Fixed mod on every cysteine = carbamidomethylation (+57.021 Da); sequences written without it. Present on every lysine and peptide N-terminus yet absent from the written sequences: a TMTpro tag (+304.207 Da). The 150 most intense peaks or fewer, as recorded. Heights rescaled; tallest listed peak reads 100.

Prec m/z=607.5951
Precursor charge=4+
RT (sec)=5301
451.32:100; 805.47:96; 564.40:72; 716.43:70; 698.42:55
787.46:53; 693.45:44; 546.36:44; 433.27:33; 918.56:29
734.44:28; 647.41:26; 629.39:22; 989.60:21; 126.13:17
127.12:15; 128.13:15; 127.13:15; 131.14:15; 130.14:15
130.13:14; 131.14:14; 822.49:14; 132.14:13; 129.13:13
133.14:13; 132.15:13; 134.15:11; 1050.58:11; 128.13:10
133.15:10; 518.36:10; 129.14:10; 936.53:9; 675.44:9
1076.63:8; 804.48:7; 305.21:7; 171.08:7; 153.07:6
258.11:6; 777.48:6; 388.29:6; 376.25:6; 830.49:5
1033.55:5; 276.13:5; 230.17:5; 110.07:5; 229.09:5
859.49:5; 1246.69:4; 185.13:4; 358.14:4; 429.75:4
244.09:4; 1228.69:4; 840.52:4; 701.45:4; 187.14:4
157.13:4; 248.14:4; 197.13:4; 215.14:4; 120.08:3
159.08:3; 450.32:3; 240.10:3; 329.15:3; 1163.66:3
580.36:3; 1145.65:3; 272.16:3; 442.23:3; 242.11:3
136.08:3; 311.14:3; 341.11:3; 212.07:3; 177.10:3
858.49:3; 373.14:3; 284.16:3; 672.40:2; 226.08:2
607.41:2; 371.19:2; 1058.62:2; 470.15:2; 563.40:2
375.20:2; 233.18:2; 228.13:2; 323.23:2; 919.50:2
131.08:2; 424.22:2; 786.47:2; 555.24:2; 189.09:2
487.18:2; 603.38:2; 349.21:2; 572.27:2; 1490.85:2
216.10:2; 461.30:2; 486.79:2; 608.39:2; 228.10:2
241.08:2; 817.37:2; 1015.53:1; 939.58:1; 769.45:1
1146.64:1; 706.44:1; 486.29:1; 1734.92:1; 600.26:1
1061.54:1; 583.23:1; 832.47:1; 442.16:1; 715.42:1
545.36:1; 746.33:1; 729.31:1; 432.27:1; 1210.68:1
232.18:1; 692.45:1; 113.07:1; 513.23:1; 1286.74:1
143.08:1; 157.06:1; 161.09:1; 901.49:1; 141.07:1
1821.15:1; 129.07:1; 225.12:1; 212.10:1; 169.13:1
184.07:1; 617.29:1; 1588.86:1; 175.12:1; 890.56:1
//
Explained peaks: 126.13 -> reporter, 127.12 -> reporter, 127.13 -> reporter, 128.13 -> reporter, 128.13 -> reporter, 129.13 -> reporter, 129.14 -> reporter, 130.13 -> reporter, 130.14 -> reporter, 131.08 -> int. SA-CO, 131.14 -> reporter, 131.14 -> reporter, 132.14 -> reporter, 132.15 -> reporter, 133.14 -> reporter, 133.15 -> reporter, 134.15 -> reporter, 141.07 -> int. SA-H2O, 157.13 -> int. AL-CO, 159.08 -> int. SA, 161.09 -> int. TS-CO, 171.08 -> int. TS-H2O, 185.13 -> int. AL, 187.14 -> int. IT-CO, 189.09 -> int. TS, 197.13 -> int. IT-H2O, 215.14 -> int. IT, 216.10 -> int. NE-CO, 226.08 -> int. NE-H2O, 228.13 -> int. LN, 229.09 -> int. NN, 244.09 -> int. NE, 272.16 -> int. GIT, 305.21 -> intact tag, 358.14 -> int. NNE, 373.14 -> int. NEE, 376.25 -> b1, 433.27 -> b2, 451.32 -> y1, 487.18 -> int. NNEE, 518.36 -> a3, 546.36 -> b3, 564.40 -> y2, 629.39 -> b4-H2O, 647.41 -> b4, 675.44 -> y3-H2O, 693.45 -> y3, 706.44 -> a5, 716.43 -> b5-H2O, 734.44 -> b5, 777.48 -> a6, 787.46 -> b6-H2O, 804.48 -> y4-H2O, 805.47 -> b6, 822.49 -> y4, 890.56 -> a7, 918.56 -> b7, 919.50 -> y5-NH3, 936.53 -> y5, 989.60 -> b8, 1033.55 -> y6-NH3, 1050.58 -> y6, 1058.62 -> b9-H2O, 1076.63 -> b9, 1145.65 -> b10-H2O, 1163.66 -> b10, 1246.69 -> b11-H2O, 1588.86 -> b14-NH3, 1734.92 -> b15
Candidate sequences: {"AGITSALASSTLNNEELK": "very high, 99%"}
Mods: only the fixed ones
Monoisotopic mass: 2426.3514 Da
Explained intensity: 81%
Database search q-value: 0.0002
Residues the ladder does not order: T11-L12

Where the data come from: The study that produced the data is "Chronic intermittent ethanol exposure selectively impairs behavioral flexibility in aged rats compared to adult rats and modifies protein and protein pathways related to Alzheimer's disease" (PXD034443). The sample comes from Rattus norvegicus. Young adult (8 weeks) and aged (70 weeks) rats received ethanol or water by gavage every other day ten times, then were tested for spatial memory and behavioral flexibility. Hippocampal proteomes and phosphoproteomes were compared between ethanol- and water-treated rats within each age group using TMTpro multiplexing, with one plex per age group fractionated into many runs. Hippocampus homogenized in 8 M urea/HEPES by sonication, reduced with TCEP, alkylated with iodoacetamide, trypsin digested; TMTpro labelled, fractionated, phosphopeptides enriched for phospho runs; analysed on Q Exactive HF. The sample: material: hippocampus; time: young adult (8 weeks old at start); tmt mix: ethanol gavage and water gavage rats; fraction: 6. Digested with trypsin. Measured on Q Exactive HF.